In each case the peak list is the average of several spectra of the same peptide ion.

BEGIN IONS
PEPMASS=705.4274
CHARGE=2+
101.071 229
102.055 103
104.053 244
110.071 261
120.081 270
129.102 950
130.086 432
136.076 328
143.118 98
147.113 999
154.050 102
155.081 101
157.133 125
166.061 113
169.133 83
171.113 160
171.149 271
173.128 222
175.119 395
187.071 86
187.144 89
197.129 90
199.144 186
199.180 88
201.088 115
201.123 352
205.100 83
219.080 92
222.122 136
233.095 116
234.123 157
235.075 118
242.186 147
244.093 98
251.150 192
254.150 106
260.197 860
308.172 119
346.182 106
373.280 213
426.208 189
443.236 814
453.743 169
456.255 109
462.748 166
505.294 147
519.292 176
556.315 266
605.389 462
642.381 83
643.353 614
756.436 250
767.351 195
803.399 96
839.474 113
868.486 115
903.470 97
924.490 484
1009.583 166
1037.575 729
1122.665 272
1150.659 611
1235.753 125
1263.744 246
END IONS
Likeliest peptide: AEVRPQVSGIILK [almost certain]
Theoretical neutral mass: 1408.8402 Da
Explained intensity: 49%
Bonds covered: 6 of 12
Organism: Escherichia coli
Stretches of unproven order: A1-E2, V3-R4, P5-G9
Peak labels: y1 (147.113); y2 (260.197); y3 (373.280); y11++ (605.389); b2 (201.088); b4 (456.255); b9 (924.490); b9++ (462.748); b10 (1037.575); b10++ (519.292); b11 (1150.659); b12 (1263.744); y1-H2O (129.102); y1-NH3 (130.086); y2-H2O (242.186); b9-H2O++ (453.743); a10 (1009.583); a11 (1122.665); a12 (1235.753); immonium Q (101.071); immonium E (102.055)

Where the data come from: The sample is from Escherichia coli. Spectra were acquired by HCD fragmentation.